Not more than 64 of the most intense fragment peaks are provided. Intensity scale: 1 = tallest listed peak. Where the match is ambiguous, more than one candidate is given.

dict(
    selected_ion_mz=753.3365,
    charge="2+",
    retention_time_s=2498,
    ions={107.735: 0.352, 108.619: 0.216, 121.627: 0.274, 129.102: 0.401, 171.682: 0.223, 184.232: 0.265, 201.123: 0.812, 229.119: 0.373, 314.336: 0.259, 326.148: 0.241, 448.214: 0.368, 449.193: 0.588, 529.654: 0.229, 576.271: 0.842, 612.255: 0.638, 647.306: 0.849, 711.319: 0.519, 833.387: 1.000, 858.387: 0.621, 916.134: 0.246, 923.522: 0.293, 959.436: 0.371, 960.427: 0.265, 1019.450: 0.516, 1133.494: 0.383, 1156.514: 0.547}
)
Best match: DLGSNGEWAGATGRD
Probability correct: 99%
Other possibilities: none close
Molecular formula: C61H92N20O25; Calculated mass: 1504.6542 Da; Error: +2.8 ppm; Intensity explained: 44%; Bond coverage: 7 of 14; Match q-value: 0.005; Protein's organism: Aspergillus brasiliensis; Specificity: one end was not made by the enzyme
Labelled peaks: a2 = 201.123 | b2 = 229.119 | y4 = 448.214 | y6 = 576.271 | y7 = 647.306 | y8 = 833.387 | y10 = 1019.450 | y11 = 1133.494

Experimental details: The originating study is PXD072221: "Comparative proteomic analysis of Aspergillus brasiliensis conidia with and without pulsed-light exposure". Taxon: Aspergillus brasiliensis CBS 101740. Experimental condition: strain: CBS 101740; material: conidia; treatment: pulsed light; dose: 1.24 J/cm2. Protein digestion was performed with trypsin. Which instrument? Q Exactive HF.